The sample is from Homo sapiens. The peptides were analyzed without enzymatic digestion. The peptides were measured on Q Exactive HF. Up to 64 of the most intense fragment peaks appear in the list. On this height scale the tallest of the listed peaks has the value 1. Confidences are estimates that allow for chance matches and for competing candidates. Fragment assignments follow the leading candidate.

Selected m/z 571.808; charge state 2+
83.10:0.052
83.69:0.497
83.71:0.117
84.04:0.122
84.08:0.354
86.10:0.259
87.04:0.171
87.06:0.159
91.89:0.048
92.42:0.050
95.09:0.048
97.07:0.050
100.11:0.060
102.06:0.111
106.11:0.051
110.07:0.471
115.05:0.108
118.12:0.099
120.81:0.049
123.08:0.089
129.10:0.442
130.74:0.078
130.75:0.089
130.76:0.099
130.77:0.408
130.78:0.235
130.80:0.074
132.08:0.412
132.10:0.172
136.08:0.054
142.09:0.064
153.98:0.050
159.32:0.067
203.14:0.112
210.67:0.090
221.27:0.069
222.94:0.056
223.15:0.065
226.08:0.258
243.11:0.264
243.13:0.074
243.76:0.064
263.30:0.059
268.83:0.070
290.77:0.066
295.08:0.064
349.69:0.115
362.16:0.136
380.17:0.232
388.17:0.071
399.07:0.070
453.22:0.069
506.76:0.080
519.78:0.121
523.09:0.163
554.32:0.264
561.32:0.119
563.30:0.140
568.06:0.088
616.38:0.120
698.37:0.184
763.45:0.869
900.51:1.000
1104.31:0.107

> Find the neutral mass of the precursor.
M = (m/z − 1.00728) × 2 = 1141.601 Da.

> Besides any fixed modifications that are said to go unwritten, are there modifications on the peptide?
No modifications to list.

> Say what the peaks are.
132.10 y1 | 203.14 y2 | 616.38 y5 | 763.45 y6 | 900.51 y7 | 243.11 b2 | 380.17 b3 | 226.08 b2-17 | 362.16 b3-18 | 87.06 a1 | 563.30 prec-17^2+ | 561.32 int. FREK | 84.04 immonium E-18 | 84.08 immonium K-17 | 86.10 immonium L/I | 102.06 immonium E | 110.07 immonium H

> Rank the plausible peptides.
NQHFREKAL
Estimated confidence: 0.99
Alternative assignments: none